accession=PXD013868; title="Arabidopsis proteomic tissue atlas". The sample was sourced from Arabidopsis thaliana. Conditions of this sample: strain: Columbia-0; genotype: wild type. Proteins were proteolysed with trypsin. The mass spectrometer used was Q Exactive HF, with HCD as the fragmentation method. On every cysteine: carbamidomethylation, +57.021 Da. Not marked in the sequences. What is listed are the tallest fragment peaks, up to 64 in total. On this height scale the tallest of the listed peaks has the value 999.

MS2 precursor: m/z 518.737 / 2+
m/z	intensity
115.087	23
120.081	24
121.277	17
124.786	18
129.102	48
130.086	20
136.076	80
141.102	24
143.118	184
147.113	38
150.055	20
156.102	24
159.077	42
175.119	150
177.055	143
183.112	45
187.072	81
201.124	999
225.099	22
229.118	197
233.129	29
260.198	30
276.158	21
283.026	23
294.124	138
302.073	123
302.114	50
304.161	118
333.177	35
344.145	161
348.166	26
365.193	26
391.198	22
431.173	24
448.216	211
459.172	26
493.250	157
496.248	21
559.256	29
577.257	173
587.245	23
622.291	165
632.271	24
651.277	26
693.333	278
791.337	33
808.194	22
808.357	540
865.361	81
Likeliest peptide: DLDAEQW(kyn)R - 0.90
Elemental formula: C43H65N13O17
Monoisotopic mass: 1035.4621 Da
Backbone bonds with an ion: 6 of 7
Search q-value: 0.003
Observed mass: 1035.459 Da
Peak identities:
  159.077 internal-DA-CO
  175.119 y1
  187.072 internal-DA
  201.124 a2
  229.118 b2
  344.145 b3
  348.166 y2-NH3
  365.193 y2
  493.250 y3
  622.291 y4
  693.333 y5
  791.337 y6-NH3
  808.357 y6